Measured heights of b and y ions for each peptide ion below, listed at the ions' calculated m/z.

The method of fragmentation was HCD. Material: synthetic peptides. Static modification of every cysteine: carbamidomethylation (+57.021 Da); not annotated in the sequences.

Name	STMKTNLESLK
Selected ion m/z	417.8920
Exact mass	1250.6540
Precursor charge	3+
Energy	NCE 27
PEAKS
* 532.294, 999 y9++
* 804.446, 766 y7+
* 582.818, 451 y10++
* 466.774, 389 y8++
* 476.271, 336 y4+
* 189.087, 286 b2+
* 347.229, 260 y3+
* 147.113, 237 y1+
* 932.541, 185 y8+
* 663.313, 165 b6+
* 703.398, 143 y6+
* 589.356, 129 y5+
* 260.197, 68 y2+
* 776.397, 33 b7+
* 295.181, 27 y5++
* 402.727, 20 y7++
* 174.118, 17 y3++
END

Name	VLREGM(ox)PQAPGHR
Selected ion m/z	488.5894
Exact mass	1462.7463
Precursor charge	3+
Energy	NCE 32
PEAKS
* 466.252, 999 y4+
* 702.360, 741 b6+
* 537.289, 472 y5+
* 233.630, 234 y4++
* 175.119, 196 y1+
* 762.401, 169 y7+
* 464.239, 150 b8++
* 381.704, 112 y7++
* 555.325, 94 b5+
* 351.684, 94 b6++
* 369.199, 85 y3+
* 665.348, 68 y6+
* 927.472, 37 b8+
* 400.210, 37 b7++
* 499.758, 35 b9++
* 269.148, 27 y5++
* 626.304, 27 y11++
* 333.178, 27 y6++
* 682.846, 26 y12++
* 213.160, 23 b2+
END

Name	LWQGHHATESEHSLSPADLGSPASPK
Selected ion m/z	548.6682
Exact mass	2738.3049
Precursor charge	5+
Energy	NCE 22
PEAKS
* 661.970, 999 b18+++
* 499.287, 407 y5+
* 643.341, 358 y7+
* 250.147, 226 y5++
* 567.597, 160 b15+++
* 992.451, 121 b18++
* 586.320, 115 y6+
* 850.892, 108 b15++
* 718.672, 81 b20+++
* 623.627, 80 b17+++
* 293.663, 66 y6++
* 300.171, 54 b2+
* 244.166, 36 y2+
* 378.716, 31 y8++
* 599.948, 29 b16+++
* 699.664, 29 b19+++
* 807.376, 25 b14++
* 402.235, 21 y4+
* 322.174, 17 y7++
* 756.425, 17 y8+
* 331.198, 16 y3+
* 520.275, 14 y11++
* 747.682, 13 b21+++
* 934.937, 12 b17++
* 415.706, 11 b7++
* 500.892, 10 b13+++
* 871.452, 10 y9+
* 638.789, 9 b11++
* 530.752, 8 b9++
* 428.229, 7 b3+
* 707.318, 7 b12++
* 471.881, 7 b12+++
* 538.587, 7 b14+++
* 436.230, 7 y9++
* 466.230, 7 b8++
* 622.310, 7 b5+
* 147.113, 6 y1+
* 750.834, 6 b13++
END

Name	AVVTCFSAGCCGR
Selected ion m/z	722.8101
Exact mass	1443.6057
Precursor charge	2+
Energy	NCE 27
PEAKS
* 914.361, 999 y8+
* 767.292, 963 y7+
* 1175.439, 959 y10+
* 1074.391, 673 y9+
* 609.223, 581 y5+
* 171.113, 487 b2+
* 680.260, 375 y6+
* 588.223, 306 y10++
* 1274.507, 280 y11+
* 270.181, 269 b3+
* 637.757, 219 y11++
* 537.699, 218 y9++
* 371.229, 185 b4+
* 552.202, 99 y4+
* 392.171, 94 y3+
* 678.328, 80 b6+
* 531.260, 68 b5+
* 232.140, 35 y2+
* 175.119, 24 y1+
END

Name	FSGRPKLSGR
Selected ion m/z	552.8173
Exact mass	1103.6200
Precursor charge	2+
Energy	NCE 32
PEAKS
* 657.404, 999 y6+
* 448.230, 564 b4+
* 175.119, 356 y1+
* 930.516, 223 b9+
* 235.108, 109 b2+
* 435.767, 77 y8++
* 479.283, 70 y9++
* 432.257, 68 y4+
* 673.378, 60 b6+
* 319.172, 52 y3+
* 786.462, 51 b7+
* 465.761, 48 b9++
* 329.206, 47 y6++
* 560.352, 37 y5+
END

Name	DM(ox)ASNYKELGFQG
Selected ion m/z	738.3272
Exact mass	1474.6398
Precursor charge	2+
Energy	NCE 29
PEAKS
* 263.070, 999 b2+
* 204.098, 662 y2+
* 334.107, 398 b3+
* 1125.488, 248 b10+
* 698.245, 235 b6+
* 1068.467, 201 b9+
* 1213.585, 195 y11+
* 1142.548, 171 y10+
* 778.409, 160 y7+
* 955.383, 127 b8+
* 421.139, 125 b4+
* 1272.557, 122 b11+
* 351.166, 110 y3+
* 941.473, 106 y8+
* 1055.516, 101 y9+
* 408.188, 73 y4+
* 636.782, 71 b11++
* 563.248, 60 b10++
* 535.182, 56 b5+
* 521.272, 45 y5+
* 700.811, 33 b12++
* 650.314, 26 y6+
* 826.340, 26 b7+
* 478.195, 19 b8++
END

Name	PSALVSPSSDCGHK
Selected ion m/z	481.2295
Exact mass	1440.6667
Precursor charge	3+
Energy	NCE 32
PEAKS
* 444.187, 999 y8++
* 369.213, 789 b4+
* 790.315, 631 y7+
* 887.368, 630 y8+
* 703.283, 519 y6+
* 256.129, 405 b3+
* 468.282, 368 b5+
* 555.314, 336 b6+
* 185.092, 319 b2+
* 501.224, 277 y4+
* 487.703, 268 y9++
* 974.400, 262 y9+
* 147.113, 201 y1+
* 616.251, 178 y5+
* 284.172, 90 y2+
* 352.145, 66 y6++
* 251.116, 51 y4++
* 308.629, 42 y5++
END

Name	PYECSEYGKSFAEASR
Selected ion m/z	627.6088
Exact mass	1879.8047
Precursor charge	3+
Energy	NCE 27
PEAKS
* 810.852, 999 y14++
* 892.383, 757 y15++
* 767.368, 532 y7+
* 746.330, 438 y13++
* 261.123, 339 b2+
* 533.268, 269 y5+
* 680.336, 238 y6+
* 558.278, 213 y10++
* 666.315, 177 y12++
* 390.166, 160 b3+
* 462.231, 138 y4+
* 766.271, 124 b6+
* 952.485, 118 y9+
* 333.188, 110 y3+
* 601.245, 89 b10++
* 476.746, 68 y9++
* 448.235, 66 y8++
* 929.335, 62 b7+
* 550.197, 61 b4+
* 622.799, 54 y11++
* 1115.548, 52 y10+
* 986.356, 42 b8+
* 895.463, 39 y8+
* 175.119, 36 y1+
* 637.229, 30 b5+
* 1114.451, 27 b9+
* 262.151, 27 y2+
* 1331.623, 25 y12+
* 674.779, 18 b11++
* 384.188, 16 y7++
* 710.298, 14 b12++
* 557.729, 13 b9++
* 1244.591, 12 y11+
* 774.819, 12 b13++
* 340.672, 12 y6++
* 1201.483, 7 b10+
* 853.854, 6 b15++
* 267.138, 5 y5++
* 1491.653, 5 y13+
* 810.338, 4 b14++
END

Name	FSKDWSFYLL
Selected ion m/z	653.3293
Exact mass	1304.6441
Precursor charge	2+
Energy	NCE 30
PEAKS
* 898.409, 999 b7+
* 245.186, 995 y2+
* 1061.473, 909 b8+
* 132.102, 386 y1+
* 664.309, 297 b5+
* 751.341, 233 b6+
* 235.108, 160 b2+
* 478.230, 151 b4+
* 1174.557, 111 b9+
* 531.240, 86 b8++
* 449.708, 68 b7++
* 1158.583, 48 y9+
* 363.203, 47 b3+
* 408.249, 44 y3+
* 1071.551, 44 y8+
END

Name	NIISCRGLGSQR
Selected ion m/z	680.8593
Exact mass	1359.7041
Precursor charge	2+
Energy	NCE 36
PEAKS
* 228.134, 999 b2+
* 175.119, 779 y1+
* 617.337, 579 y6+
* 341.218, 165 b3+
* 1186.600, 154 b11+
* 447.231, 138 y4+
* 744.382, 131 b6+
* 510.754, 113 y9++
* 567.296, 108 y10++
* 467.238, 105 y8++
* 303.178, 56 y2+
* 387.222, 41 y7++
* 933.468, 41 y8+
* 914.488, 41 b8+
END

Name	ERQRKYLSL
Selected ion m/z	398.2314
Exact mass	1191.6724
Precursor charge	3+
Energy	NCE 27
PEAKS
* 531.296, 999 b8++
* 487.780, 491 b7++
* 132.102, 480 y1+
* 219.134, 309 y2+
* 431.238, 251 b6++
* 349.706, 56 b5++
* 285.659, 27 b4++
* 414.210, 26 b3+
* 570.311, 23 b4+
* 286.151, 17 b2+
END

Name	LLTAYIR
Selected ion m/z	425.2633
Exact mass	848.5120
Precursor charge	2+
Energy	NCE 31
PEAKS
* 623.351, 999 y5+
* 522.303, 187 y4+
* 451.266, 139 y3+
* 736.435, 136 y6+
* 175.119, 132 y1+
* 227.175, 128 b2+
* 288.203, 38 y2+
* 328.223, 14 b3+
* 261.655, 2 y4++
* 312.179, 2 y5++
* 399.260, 1 b4+
END

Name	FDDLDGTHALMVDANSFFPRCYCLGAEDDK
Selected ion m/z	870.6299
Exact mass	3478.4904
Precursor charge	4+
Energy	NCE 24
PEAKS
* 1073.460, 999 b28+++
* 1082.957, 753 y18++
* 263.103, 590 b2+
* 1073.139, 573 y28+++
* 889.387, 562 y14++
* 815.853, 492 y13++
* 378.130, 475 b3+
* 1111.481, 427 y29+++
* 932.903, 417 y15++
* 997.102, 385 y26+++
* 989.925, 373 y16++
* 1132.491, 333 y19++
* 1085.490, 327 b10+
* 1111.802, 319 b29+++
* 658.303, 276 b12++
* 1216.530, 195 b11+
* 742.319, 184 y12++
* 751.335, 147 b14++
* 491.214, 143 b4+
* 715.816, 126 b13++
* 634.268, 113 y6+
* 262.140, 112 y2+
* 147.113, 109 y1+
END